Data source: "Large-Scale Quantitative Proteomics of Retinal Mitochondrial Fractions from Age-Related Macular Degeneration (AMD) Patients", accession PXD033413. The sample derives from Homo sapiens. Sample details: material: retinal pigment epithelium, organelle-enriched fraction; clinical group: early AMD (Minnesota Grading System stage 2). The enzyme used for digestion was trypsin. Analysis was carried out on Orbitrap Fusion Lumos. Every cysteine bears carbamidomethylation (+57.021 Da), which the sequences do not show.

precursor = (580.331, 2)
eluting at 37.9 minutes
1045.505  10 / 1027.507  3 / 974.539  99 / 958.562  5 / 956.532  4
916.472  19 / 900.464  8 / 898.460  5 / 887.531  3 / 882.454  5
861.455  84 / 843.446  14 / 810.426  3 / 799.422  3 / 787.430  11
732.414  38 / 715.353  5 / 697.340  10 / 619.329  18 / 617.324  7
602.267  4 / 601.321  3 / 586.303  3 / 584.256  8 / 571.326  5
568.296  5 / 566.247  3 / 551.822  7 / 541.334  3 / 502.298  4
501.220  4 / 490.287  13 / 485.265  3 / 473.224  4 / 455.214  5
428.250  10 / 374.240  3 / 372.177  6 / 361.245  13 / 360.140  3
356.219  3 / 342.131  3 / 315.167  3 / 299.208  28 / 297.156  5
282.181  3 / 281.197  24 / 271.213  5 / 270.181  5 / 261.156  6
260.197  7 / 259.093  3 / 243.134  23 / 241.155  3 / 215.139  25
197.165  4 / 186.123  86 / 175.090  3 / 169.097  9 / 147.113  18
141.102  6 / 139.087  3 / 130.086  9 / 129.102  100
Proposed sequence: GKIELEETIK (confidence 0.99)
Elemental formula: C51H90N12O18
Explained intensity: 82%
Bonds covered: 9 of 9
Protein match: NADH dehydrogenase [ubiquinone] 1 alpha subcomplex subunit 6 (NDUFA6, P56556)
Protein positions: 86-95
Taxon: Homo sapiens
Peaks accounted for:
129.102  y1-H2O
130.086  y1-NH3
147.113  y1
169.097  b2-NH3
186.123  b2
215.139  internal TI
243.134  internal IE
259.093  internal EE
260.197  y2
271.213  a3
281.197  b3-H2O
282.181  b3-NH3
299.208  b3
342.131  internal EET-H2O
356.219  internal IEL
360.140  internal EET
361.245  y3
372.177  internal ELE
428.250  b4
473.224  internal LEET
490.287  y4
501.220  internal ELEE
541.334  b5
551.822  y9++
571.326  parent-H2O++
601.321  y5-H2O
619.329  y5
732.414  y6
799.422  b7
843.446  y7-H2O
861.455  y7
882.454  b8-H2O
900.464  b8
956.532  y8-H2O
974.539  y8